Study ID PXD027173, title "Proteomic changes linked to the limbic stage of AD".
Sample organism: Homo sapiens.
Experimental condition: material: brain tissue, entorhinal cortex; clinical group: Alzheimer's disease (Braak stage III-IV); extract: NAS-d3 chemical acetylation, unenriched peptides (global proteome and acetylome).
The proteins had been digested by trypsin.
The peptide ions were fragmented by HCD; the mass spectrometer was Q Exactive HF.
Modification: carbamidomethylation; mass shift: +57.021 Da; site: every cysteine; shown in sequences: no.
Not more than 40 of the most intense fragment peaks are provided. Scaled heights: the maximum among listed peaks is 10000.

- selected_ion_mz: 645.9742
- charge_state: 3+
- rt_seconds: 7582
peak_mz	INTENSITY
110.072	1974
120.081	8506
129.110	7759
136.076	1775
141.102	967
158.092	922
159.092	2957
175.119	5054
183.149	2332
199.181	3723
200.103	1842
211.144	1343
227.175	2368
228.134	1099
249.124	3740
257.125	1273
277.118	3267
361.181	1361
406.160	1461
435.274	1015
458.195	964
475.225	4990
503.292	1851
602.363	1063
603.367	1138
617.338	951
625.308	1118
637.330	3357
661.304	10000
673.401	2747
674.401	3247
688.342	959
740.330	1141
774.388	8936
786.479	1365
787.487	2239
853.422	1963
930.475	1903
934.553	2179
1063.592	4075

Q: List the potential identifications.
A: AQGVLFDCDGVLWNGER
Probability correct: 0.99

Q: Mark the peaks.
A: immonium F at 120.081, y1-NH3 at 158.092, immonium W at 159.092, y1 at 175.119, b2 at 200.103, b3 at 257.125, y3 at 361.181, y4-NH3 at 458.195, y4 at 475.225, y5 at 661.304, y6 at 774.388, y8 at 930.475

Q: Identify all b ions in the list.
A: b2 and b3.

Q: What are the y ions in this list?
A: y1, y3, y4, y5, y6 and y8.

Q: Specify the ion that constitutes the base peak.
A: mz=661.304; ion=y5; description=the last 5 residues (WNGER), charge 1+